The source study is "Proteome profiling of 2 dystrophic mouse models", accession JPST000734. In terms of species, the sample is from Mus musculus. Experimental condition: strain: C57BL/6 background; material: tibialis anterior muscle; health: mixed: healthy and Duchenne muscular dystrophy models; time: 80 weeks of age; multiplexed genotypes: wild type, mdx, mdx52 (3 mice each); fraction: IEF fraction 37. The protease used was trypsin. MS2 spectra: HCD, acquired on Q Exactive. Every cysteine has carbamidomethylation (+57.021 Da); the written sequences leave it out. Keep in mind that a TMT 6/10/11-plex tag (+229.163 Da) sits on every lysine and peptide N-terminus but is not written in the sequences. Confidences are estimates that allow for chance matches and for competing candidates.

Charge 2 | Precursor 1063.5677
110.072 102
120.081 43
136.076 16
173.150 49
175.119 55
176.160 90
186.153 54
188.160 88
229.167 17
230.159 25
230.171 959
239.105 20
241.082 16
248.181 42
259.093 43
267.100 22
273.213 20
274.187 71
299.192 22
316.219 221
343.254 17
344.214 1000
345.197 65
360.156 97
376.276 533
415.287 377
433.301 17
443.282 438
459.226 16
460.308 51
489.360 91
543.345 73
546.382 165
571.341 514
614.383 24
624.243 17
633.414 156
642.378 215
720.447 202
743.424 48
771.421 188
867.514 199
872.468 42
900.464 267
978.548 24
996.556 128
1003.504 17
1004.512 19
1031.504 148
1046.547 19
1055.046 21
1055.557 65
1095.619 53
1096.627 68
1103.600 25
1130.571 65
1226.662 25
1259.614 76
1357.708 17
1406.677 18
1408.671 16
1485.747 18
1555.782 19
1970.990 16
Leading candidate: NVQAEEMVEFSSGLK
ID confidence: high, 99%
Competing matches: -
Modifications: only the fixed ones
Formula: C87[13C]8H154N20[15N]2O30S
Calculated mass: 2125.1131 Da
Error: +3.6 ppm
Bond coverage: 14 of 14
From protein: ATP synthase F(1) complex subunit alpha, mitochondrial (Atp5f1a, Q03265)
Location: 89-103
Species: Mus musculus
Neutral mass: 2125.121 Da
Interpreted peaks:
376.276 y1
489.360 y2
546.382 y3
633.414 y4
720.447 y5
867.514 y6
996.556 y7
1095.619 y8
1226.662 y9
1555.782 y12
344.214 b1
443.282 b2
571.341 b3
642.378 b4
771.421 b5
900.464 b6
1031.504 b7
1130.571 b8
1259.614 b9
1406.677 b10
978.548 y7-18
316.219 a1
415.287 a2
543.345 a3
614.383 a4
743.424 a5
872.468 a6
1003.504 a7
1055.046 p-17^2
241.082 internal EE-18
259.093 internal EE
120.081 imm(F)
230.171 whole tag
1004.512 a7 iso1
1096.627 y8 iso1